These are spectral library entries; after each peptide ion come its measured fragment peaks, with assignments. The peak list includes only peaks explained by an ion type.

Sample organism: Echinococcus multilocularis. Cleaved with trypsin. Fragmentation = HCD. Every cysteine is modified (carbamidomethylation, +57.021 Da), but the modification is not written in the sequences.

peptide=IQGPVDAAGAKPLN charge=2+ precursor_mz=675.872
  133.061 / 0.248 y1
  225.123 / 0.561 b2-NH3
  242.150 / 1.000 b2
  254.150 / 0.251 internal-GPV
  283.140 / 0.266 internal-QGP
  299.171 / 0.358 b3
  312.155 / 0.393 internal-PVD
  343.198 / 0.914 y3
  369.177 / 0.462 internal-GPVD
  471.293 / 0.433 y4
  599.351 / 0.541 y6
  670.388 / 0.515 y7
  741.422 / 0.396 y8
  856.455 / 0.522 y9
  1109.594 / 0.683 y12
P(correct): 0.99

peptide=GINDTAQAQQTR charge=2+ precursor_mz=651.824
  143.118 / 1.000 a2
  171.113 / 0.302 b2
  175.119 / 0.234 y1
  202.082 / 0.074 internal-ND-CO
  230.077 / 0.237 internal-ND
  276.167 / 0.139 y2
  285.154 / 0.065 b3
  313.115 / 0.118 internal-NDT-H2O
  331.124 / 0.055 internal-NDT
  404.225 / 0.187 y3
  532.285 / 0.284 y4
  586.297 / 0.063 y5-NH3
  603.321 / 0.578 y5
  713.370 / 0.050 y6-H2O
  714.356 / 0.113 y6-NH3
  731.380 / 0.620 y6
  785.386 / 0.098 y7-NH3
  802.416 / 0.701 y7
  903.462 / 0.435 y8
  1018.492 / 0.242 y9
  1114.516 / 0.050 y10-H2O
  1132.529 / 0.239 y10
P(correct): 0.99